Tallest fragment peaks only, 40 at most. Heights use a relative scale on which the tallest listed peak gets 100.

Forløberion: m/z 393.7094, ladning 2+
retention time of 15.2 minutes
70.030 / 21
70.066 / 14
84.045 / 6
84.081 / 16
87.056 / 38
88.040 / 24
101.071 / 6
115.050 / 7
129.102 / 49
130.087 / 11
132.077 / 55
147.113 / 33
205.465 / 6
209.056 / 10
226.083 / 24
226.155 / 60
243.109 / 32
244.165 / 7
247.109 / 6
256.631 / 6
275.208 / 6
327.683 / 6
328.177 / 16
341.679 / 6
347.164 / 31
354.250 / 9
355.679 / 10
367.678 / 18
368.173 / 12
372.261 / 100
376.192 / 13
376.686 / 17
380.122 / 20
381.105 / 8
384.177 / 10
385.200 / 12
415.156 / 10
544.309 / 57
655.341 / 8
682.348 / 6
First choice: NQGDPKK
Estimated confidence: confident
Other candidates: n/a
Modifications: none
Calculated monoisotopic mass: 785.4032 Da
Error: +1.4 ppm
Matched intensity: 67%
Backbone bonds with an ion: 4 of 6
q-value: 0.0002
Protein: Nucleolin (NCL, P19338)
Position in protein: 10-16
Species: Homo sapiens
Fragment annotation: 70.066 is immonium P; 84.045 is immonium Q-NH3; 84.081 is immonium K-NH3; 87.056 is a1; 88.040 is immonium D; 101.071 is immonium Q; 129.102 is y1-H2O; 130.087 is y1-NH3; 147.113 is y1; 226.083 is b2-NH3; 226.155 is PK internal; 243.109 is b2; 275.208 is y2; 327.683 is y6-H2O²⁺; 328.177 is y6-NH3²⁺; 354.250 is y3-H2O; 372.261 is y3; 385.200 is precursor-NH3²⁺; 415.156 is b4; 544.309 is y5; 655.341 is y6-NH3

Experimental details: Sample from Homo sapiens. The study examines how H3.3K27M oncohistones drive CREB5/ID1 expression to sustain stem-like states in diffuse intrinsic pontine glioma (DIPG) cells, and how CREB5 works with the chromatin remodeler BRG1. This dataset is an anti-Flag immunoprecipitation mass spectrometry experiment in DIPG cells, comparing a Flag-tagged bait with an empty vector control. The proteins had been digested by trypsin. These are HCD spectra acquired on Q Exactive HF.